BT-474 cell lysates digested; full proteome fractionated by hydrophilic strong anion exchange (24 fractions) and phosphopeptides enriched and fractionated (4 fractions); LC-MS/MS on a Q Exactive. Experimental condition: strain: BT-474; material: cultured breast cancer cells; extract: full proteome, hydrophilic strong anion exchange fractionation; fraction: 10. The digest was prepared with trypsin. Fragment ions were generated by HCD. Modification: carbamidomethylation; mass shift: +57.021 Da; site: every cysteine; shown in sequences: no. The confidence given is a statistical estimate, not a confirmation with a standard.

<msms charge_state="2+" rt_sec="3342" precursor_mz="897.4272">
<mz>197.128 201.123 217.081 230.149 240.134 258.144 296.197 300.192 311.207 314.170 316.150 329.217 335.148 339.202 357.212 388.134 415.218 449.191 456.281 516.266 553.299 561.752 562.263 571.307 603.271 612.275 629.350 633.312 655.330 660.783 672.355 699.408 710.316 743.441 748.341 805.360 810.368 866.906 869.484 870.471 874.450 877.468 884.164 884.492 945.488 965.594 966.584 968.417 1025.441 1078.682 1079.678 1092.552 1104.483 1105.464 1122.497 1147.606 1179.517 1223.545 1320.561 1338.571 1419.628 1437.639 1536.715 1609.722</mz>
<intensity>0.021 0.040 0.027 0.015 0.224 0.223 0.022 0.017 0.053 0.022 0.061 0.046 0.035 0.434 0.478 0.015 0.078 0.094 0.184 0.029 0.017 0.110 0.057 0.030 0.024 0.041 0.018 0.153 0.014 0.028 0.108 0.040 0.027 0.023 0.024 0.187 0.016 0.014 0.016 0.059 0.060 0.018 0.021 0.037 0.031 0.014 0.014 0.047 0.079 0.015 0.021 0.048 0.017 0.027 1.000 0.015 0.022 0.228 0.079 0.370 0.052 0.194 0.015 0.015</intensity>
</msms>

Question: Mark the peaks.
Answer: 335.148 y2, 449.191 y3, 633.312 y5, 748.341 y6, 805.360 y7, 968.417 y8, 1025.441 y9, 1122.497 y10, 561.752 y10++, 1223.545 y11, 612.275 y11++, 1338.571 y12, 1437.639 y13, 1536.715 y14, 258.144 b2, 357.212 b3, 456.281 b4, 571.307 b5, 672.355 b6, 1104.483 y10-H2O, 1105.464 y10-NH3, 603.271 y11-H2O++, 1320.561 y12-H2O, 660.783 y12-H2O++, 1419.628 y13-H2O, 710.316 y13-H2O++, 810.368 y15-H2O++, 240.134 b2-H2O, 339.202 b3-H2O, 553.299 b5-H2O, 230.149 a2, 329.217 a3, 201.123 int(TV), 217.081 int(DT), 300.192 int(TVV), 314.170 int(VVD), 316.150 int(VDT), 415.218 int(TVVD)

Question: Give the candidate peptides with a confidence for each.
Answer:
  [+43.0058]-LTVVDTPGYGDAINCR | firm

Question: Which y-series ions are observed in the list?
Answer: y2, y3, y5, y6, y7, y8, y9, y10, y11, y12, y13 and y14.